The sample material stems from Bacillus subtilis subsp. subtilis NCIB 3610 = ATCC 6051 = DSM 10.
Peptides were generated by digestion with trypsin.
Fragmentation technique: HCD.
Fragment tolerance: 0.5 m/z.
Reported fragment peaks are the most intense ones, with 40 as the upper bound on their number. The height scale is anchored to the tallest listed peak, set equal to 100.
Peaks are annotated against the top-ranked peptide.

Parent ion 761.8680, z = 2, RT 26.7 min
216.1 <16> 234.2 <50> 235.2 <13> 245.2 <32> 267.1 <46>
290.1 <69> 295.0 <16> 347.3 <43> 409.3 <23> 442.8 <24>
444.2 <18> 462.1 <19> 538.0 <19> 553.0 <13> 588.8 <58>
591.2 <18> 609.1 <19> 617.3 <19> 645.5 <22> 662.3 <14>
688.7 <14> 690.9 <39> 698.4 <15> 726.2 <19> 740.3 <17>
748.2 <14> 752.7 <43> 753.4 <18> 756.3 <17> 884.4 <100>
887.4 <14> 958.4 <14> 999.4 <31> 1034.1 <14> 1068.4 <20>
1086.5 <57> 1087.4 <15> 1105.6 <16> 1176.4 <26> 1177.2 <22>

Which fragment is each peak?
y2 = 234.2 | y3 = 347.3 | y4 = 462.1 | y5 = 591.2 | y7 = 884.4 | y7(2+) = 442.8 | y8 = 999.4 | y9 = 1086.5 | y10(2+) = 617.3 | y11(2+) = 690.9 | b3 = 290.1 | b10 = 1176.4 | b10(2+) = 588.8 | b11(2+) = 645.5 | y2-18 = 216.1 | y4-18 = 444.2 | y9-18 = 1068.4 | a4 = 409.3 | precursor-18(2+) = 752.7 | y9 M+1 = 1087.4

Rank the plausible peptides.
AAFFSDHREDLSK [99%]

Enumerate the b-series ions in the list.
b3, b10 and b11.

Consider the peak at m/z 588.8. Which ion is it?
At m/z 588.8: b10(2+), corresponding to the first 10 residues (AAFFSDHRED), charge 2+.

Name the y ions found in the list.
y2, y3, y4, y5, y7, y8, y9, y10 and y11.